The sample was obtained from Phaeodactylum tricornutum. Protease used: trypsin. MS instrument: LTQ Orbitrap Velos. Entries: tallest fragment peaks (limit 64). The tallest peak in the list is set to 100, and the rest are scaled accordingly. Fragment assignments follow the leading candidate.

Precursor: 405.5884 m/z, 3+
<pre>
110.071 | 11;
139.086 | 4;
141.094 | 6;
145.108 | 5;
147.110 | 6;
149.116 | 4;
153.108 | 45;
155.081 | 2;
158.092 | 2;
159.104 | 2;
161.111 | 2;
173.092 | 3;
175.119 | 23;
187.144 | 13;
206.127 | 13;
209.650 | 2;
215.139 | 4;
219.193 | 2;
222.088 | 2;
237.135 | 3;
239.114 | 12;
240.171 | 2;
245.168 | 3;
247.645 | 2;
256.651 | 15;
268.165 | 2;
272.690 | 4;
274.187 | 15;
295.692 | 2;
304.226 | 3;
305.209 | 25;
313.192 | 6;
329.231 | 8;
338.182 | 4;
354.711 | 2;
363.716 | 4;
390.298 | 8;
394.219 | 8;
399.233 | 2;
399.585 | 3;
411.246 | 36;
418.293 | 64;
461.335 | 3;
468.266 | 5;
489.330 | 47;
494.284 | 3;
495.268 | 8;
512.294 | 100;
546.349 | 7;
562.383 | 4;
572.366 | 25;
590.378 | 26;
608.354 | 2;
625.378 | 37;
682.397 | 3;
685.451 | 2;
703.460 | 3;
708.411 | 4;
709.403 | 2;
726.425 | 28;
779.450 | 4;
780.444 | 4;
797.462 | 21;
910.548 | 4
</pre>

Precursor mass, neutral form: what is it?
It comes to 1213.743 Da, via (m/z − 1.00728) × 3.

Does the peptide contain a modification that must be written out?
Yes. Modification entry: an iTRAQ 8-plex tag on the N-terminus.

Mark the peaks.
immonium H (110.071), internal AT-H2O (155.081), y1-NH3 (158.092), internal AT (173.092), y1 (175.119), internal TI-CO (187.144), y3++ (206.127), internal TI (215.139), internal HV (237.135), internal TH (239.114), y4-H2O++ (247.645), y4++ (256.651), y2 (274.187), y5++ (313.192), internal THV (338.182), y6-H2O++ (354.711), y6++ (363.716), a1 (390.298), y3-NH3 (394.219), y7++ (399.233), prec-H2O+++ (399.585), y3 (411.246), b1 (418.293), a2 (461.335), b2 (489.330), y4-H2O (494.284), y4-NH3 (495.268), y4 (512.294), a3 (562.383), b3-H2O (572.366), b3 (590.378), y5-NH3 (608.354), y5 (625.378), b4-H2O (685.451), b4 (703.460), y6-H2O (708.411), y6-NH3 (709.403), y6 (726.425), y7-H2O (779.450), y7 (797.462)

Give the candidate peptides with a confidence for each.
(itraq8)-IATITHVR - firm

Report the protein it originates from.
Cytochrome c peroxidase, mitochondrial (PTTT1_LOCUS30244, A0A8J9S9V9), residues 122 to 129.

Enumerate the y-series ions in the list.
y1, y2, y3, y4, y5, y6 and y7.